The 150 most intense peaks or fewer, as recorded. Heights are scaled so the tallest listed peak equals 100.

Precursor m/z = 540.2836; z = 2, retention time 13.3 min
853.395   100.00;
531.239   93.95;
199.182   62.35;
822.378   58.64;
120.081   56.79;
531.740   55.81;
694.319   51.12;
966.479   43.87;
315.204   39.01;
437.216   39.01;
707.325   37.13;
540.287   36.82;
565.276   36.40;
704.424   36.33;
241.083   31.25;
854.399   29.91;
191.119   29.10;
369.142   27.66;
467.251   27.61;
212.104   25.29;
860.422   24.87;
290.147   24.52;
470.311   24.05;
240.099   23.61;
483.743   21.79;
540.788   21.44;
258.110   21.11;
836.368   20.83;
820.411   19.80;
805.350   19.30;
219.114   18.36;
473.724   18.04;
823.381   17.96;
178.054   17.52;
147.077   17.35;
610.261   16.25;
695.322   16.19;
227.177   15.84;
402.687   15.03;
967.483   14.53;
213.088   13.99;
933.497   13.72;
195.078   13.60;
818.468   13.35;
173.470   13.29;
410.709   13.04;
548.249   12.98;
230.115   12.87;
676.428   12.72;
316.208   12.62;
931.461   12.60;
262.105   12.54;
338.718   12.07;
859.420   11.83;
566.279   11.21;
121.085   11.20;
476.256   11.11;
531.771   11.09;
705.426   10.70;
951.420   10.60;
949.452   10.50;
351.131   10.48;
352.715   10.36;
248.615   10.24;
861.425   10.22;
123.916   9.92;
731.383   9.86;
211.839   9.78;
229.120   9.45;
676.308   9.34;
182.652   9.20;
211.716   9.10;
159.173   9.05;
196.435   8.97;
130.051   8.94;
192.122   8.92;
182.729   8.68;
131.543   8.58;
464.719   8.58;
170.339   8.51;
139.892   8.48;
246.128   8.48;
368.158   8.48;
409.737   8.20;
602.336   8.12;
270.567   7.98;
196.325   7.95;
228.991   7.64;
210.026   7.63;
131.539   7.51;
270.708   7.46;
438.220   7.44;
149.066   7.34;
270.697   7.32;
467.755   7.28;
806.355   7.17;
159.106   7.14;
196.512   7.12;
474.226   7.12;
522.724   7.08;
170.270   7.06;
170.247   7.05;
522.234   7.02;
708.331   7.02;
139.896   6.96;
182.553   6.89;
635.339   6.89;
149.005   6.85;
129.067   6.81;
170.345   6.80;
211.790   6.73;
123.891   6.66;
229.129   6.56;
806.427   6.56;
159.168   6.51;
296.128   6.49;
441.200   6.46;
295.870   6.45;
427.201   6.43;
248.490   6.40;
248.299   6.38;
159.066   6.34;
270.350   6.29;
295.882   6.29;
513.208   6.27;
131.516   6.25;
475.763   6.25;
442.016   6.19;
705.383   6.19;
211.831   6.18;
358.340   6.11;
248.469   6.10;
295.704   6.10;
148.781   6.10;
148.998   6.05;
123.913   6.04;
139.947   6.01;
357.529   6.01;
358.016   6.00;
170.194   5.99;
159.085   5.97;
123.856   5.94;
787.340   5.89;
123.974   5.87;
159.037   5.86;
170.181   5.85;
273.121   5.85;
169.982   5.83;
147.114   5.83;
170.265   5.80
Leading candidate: ILSRPHNDQ
Confidence: confident
Modified residues: none
Formula: C45H74N16O15
Monoisotopic mass: 1078.5520 Da
Protein's organism: Kuenenia stuttgartiensis
Measured neutral mass: 1078.553 Da
Peak annotations:
ion	m/z
y1-H2O	129.067
y1-NH3	130.051
y1	147.077
a2	199.182
b2	227.177
y2	262.105
b6^2	352.715
b7^2	409.737
y7^2	427.201
b8^2	467.251
b8^2+i	467.755
b4	470.311
y8^2	483.743
y4	513.208
prec-NH3^2	531.771
prec^2	540.287
prec^2+i	540.788
y5	610.261
a6	676.428
b6	704.424
b6+i	705.426
b7	818.468
y7-NH3	836.368
y7	853.395
y7+i	854.399
b8	933.497
y8-NH3	949.452
y8	966.479
y8+i	967.483

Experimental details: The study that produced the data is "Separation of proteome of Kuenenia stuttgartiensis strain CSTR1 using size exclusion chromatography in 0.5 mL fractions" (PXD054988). The sample analysed here came from Candidatus Kuenenia stuttgartensis. Conditions of this sample: run type: fraction series; strain: CSTR1; material: cell extract; extract: size exclusion fraction F17 (0.5 mL); fraction: F17. Proteins were cut into peptides with trypsin. Fragment spectra were generated by HCD and measured on Orbitrap Fusion.